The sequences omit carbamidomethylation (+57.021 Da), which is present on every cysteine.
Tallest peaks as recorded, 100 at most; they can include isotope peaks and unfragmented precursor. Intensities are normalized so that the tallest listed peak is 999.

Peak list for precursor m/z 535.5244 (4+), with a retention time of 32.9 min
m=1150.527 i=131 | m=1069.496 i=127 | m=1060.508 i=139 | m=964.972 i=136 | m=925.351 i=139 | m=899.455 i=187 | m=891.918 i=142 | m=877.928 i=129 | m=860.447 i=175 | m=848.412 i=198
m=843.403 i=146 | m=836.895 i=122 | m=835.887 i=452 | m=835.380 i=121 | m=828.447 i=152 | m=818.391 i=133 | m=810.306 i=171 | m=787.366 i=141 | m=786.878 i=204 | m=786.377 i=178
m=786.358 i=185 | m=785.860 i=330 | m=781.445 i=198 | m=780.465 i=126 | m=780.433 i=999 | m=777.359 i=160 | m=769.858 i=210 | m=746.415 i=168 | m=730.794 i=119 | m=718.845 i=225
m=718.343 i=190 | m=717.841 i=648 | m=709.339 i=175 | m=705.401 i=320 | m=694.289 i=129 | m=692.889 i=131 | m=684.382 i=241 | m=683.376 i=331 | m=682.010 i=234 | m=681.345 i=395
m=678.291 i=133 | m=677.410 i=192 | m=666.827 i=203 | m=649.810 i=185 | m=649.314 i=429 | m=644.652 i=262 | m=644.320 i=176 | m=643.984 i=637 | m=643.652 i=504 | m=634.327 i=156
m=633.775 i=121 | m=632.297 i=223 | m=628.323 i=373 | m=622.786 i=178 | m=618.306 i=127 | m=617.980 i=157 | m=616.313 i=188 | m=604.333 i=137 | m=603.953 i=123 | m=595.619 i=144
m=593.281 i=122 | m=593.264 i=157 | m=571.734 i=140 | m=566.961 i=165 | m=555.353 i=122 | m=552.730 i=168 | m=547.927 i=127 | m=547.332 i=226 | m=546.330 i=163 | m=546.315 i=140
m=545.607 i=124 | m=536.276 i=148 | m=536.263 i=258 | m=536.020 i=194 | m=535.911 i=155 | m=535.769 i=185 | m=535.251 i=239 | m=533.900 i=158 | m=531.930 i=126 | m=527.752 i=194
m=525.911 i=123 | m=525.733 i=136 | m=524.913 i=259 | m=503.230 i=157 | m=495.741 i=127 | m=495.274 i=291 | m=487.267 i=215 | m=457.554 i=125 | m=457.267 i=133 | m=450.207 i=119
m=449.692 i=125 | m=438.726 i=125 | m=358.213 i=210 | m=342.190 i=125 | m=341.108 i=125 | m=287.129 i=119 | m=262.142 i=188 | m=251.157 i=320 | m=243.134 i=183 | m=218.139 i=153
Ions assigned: 546.330 y5; 683.376 y6; 780.433 y7; 1069.496 y9; 649.314 y11^2+; 717.841 y12^2+; 786.377 y13^2+; 899.455 y15^2+; 964.972 y16^2+; 643.652 y16^3+; 681.345 y17^3+; 342.190 b3; 705.401 b6; 531.930 b13^3+; 709.339 y12-NH3^2+; 777.359 y13-H2O^2+; 677.410 a6; 358.213 LMI internal; 450.207 PHSQ internal; 495.274 MIIH internal; 634.327 PHSQAL internal; 643.984 y16^3+ iso1; 644.320 y16^3+ iso2; 644.652 y16^3+ iso3; 649.810 y11^2+ iso1; 684.382 y6 iso1; 718.343 y12^2+ iso1; 718.845 y12^2+ iso2; 786.878 y13^2+ iso1
Peptide: PLMIIHHLDECPHSQALK - high
Modifications: only the fixed ones; Elemental formula: C94H151N27O26S2; Calculated mass: 2138.0765 Da; Mass error: -3.7 ppm; Explained intensity: 40%; Cleavages seen: 10 of 17; From protein: Anterior gradient protein 2 homolog (AGR2, O95994); Location: 71-88; Neutral mass: 2138.068 Da; Stretches of unproven order: L8-D9, E10-C11, S14-K18

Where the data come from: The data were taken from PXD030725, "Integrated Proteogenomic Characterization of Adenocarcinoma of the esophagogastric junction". The analysed material came from Homo sapiens. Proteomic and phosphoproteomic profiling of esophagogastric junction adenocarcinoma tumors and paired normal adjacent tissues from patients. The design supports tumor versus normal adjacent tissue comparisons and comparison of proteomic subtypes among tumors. Sample conditions: material: esophagogastric junction tissue. Digestion protease: trypsin. Mass spectrometer: autoflex.